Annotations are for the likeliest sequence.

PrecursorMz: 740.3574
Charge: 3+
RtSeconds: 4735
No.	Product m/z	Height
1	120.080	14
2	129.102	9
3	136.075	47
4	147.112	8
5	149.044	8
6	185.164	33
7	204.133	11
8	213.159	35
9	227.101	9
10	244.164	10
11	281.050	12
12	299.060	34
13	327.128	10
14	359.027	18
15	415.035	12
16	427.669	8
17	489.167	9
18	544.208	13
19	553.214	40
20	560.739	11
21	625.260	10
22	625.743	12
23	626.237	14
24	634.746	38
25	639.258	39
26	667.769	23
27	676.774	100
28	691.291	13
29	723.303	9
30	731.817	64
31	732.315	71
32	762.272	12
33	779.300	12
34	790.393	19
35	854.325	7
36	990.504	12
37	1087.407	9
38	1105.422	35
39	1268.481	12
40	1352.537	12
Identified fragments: y1 +K (147.112); y2 +P (244.164); y7 (790.393); y9 +SL (990.504); y1-H2O (129.102); b2-H2O (227.101)
First choice: (ac)-TTENGAVELGSQSLSTEQTPK
Estimated probability: 60%
Neutral mass: 2218.050 Da

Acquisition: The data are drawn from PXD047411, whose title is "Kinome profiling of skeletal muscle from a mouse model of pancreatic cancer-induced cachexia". The sample was sourced from Mus musculus. Digestion was done with trypsin. Instrument used: Q Exactive HF. Fragmentation used: HCD.